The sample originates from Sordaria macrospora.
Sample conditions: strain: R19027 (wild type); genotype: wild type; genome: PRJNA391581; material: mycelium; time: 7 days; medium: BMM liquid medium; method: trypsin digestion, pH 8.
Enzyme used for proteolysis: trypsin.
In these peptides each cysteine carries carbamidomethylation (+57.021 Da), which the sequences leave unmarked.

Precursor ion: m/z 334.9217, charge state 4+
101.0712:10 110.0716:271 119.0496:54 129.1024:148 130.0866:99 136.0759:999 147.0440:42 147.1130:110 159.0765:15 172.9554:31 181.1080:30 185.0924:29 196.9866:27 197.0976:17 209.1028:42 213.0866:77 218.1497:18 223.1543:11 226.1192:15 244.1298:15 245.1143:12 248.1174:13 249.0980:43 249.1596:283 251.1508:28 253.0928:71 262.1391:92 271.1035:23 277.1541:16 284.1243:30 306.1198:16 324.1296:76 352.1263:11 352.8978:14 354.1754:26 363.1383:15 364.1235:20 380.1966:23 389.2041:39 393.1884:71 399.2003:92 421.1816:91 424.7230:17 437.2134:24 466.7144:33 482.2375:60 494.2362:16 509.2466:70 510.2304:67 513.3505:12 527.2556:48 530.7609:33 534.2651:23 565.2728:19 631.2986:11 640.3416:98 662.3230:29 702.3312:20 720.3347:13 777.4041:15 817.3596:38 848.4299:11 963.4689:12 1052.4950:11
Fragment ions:
immonium Y 136.0759
a2 249.1596
immonium H 110.0716
y1-H2O 129.1024
y1 147.1130
y1-NH3 130.0866
y5 640.3416
y2 262.1391
y3 399.2003
int. PDAH 421.1816
int. PD 213.0866
int. DAH 324.1296
int. HD 253.0928
y4-H2O 509.2466
y4-NH3 510.2304
y8++ 482.2375
y4 527.2556
int. AH 209.1028
y6++ 389.2041
y9++ 530.7609
int. PDA 284.1243
int. AH-CO 181.1080
int. PDAHIQ 662.3230
int. PD-CO 185.0924
int. HI 251.1508
y9+++ 354.1754
int. DAHI 437.2134
y6-H2O++ 380.1966
int. PDAHI 534.2651
y7++ 424.7230
b2 277.1541
int. IQHD 494.2362
y6 777.4041
y2-H2O 244.1298
y8 963.4689
y2-NH3 245.1143
int. HI-CO 223.1543
y7 848.4299
immonium Q 101.0712
Sequence: LYPDAHIQHDK [99%]
Elemental formula: C60H89N17O18; Calculated monoisotopic mass: 1335.6571 Da; Precursor error: +0.4 ppm; Intensity explained: 84%; Source protein: RNA helicase (SMACR_04342, A0A8S9A3V3); Precursor neutral mass: 1335.658 Da; Order taken from the database: L1-Y2